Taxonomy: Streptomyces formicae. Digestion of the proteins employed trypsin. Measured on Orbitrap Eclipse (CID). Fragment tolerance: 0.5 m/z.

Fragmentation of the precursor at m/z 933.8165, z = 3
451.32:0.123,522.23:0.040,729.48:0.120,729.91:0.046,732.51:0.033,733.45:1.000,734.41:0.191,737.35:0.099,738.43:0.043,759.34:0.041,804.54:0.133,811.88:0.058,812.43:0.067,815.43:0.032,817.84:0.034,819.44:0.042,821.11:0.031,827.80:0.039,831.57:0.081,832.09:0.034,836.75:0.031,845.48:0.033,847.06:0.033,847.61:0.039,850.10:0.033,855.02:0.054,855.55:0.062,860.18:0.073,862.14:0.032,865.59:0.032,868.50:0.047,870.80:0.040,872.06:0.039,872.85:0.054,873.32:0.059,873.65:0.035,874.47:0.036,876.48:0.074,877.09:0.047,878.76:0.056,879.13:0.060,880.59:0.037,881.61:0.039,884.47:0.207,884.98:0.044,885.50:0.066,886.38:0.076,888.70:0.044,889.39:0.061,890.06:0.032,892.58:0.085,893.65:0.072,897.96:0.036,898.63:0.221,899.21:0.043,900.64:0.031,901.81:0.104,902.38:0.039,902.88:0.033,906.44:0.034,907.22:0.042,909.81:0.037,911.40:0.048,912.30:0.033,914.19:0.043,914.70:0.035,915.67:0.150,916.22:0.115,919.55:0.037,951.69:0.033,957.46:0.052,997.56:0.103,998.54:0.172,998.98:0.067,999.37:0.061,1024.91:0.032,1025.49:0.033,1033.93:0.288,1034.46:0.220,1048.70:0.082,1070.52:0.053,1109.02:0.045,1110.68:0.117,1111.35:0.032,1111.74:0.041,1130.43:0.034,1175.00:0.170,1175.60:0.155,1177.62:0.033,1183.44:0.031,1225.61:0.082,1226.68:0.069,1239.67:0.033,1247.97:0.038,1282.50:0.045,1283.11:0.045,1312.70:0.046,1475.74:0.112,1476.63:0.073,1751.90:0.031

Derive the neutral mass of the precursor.
2798.428 Da, i.e. (m/z − 1.00728) × 3.

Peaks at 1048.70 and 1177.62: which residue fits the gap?
The distance between the peaks is 128.92, which fits the residue mass of glutamate (E), 129.04.

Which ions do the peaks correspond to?
y1+ at 451.32, b10-H2O++ at 729.48, y4+ at 733.45, y4+ isotope at 734.41, b4+ at 737.35, y5+ at 804.54, b11++ at 811.88, y12++ at 845.48, b12++ at 876.48, b5+ at 884.47, y13++ at 901.81, b6+ at 997.56, b14++ at 998.54, b15++ at 1033.93, y7+ at 1048.70, b7+ at 1110.68, b18++ at 1175.00, y8+ at 1177.62, b8+ at 1225.61, b8+ isotope at 1226.68, b9+ at 1312.70, b10+ at 1475.74, b10+ isotope at 1476.63, b12+ at 1751.90

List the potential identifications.
(tmtpro)-TM(ox)LAFLLDSYFEDEAPNAK(tmtpro)
Confidence: near certain, 99%

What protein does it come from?
Glycine--tRNA ligase (glyQS, A0A291Q815), residues 329 to 347.

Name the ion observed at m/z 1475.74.
The peak at m/z 1475.74 is b10+: the first 10 residues (TMLAFLLDSY), charge 1+.